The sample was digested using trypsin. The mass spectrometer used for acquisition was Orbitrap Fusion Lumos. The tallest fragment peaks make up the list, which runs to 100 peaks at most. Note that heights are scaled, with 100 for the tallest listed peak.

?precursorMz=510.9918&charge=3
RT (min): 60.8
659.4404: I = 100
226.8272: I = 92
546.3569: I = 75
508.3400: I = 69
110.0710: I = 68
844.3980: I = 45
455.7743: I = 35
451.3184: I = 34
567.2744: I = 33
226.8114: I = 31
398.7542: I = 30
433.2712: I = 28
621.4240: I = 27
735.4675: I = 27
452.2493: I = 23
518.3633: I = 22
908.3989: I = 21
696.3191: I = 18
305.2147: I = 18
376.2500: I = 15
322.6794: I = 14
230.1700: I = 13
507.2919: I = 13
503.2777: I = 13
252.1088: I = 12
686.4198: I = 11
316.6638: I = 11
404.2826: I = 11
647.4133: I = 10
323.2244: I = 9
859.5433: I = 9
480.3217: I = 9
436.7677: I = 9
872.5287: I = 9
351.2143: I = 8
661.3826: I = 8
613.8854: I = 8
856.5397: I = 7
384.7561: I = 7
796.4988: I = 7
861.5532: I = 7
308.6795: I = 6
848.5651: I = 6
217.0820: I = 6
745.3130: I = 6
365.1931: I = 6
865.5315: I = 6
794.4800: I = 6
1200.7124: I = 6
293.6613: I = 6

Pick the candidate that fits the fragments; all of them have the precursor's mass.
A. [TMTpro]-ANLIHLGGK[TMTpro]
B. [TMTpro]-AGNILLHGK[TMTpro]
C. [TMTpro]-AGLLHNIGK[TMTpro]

Selected: C, [TMTpro]-AGLLHNIGK[TMTpro]. b and y ions with a match: 3 for A, 4 for B and 13 for C.

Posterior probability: 99%
Fragment matches:
110.07 → immonium H
252.11 → internal HN
305.21 → whole tag
365.19 → internal LHN
376.25 → b1
398.75 → b5^2+
433.27 → b2
436.77 → y5^2+
451.32 → y1
455.77 → b6^2+
508.34 → y2
518.36 → a3
546.36 → b3
621.42 → y3
659.44 → b4
735.47 → y4
796.50 → b5
872.53 → y5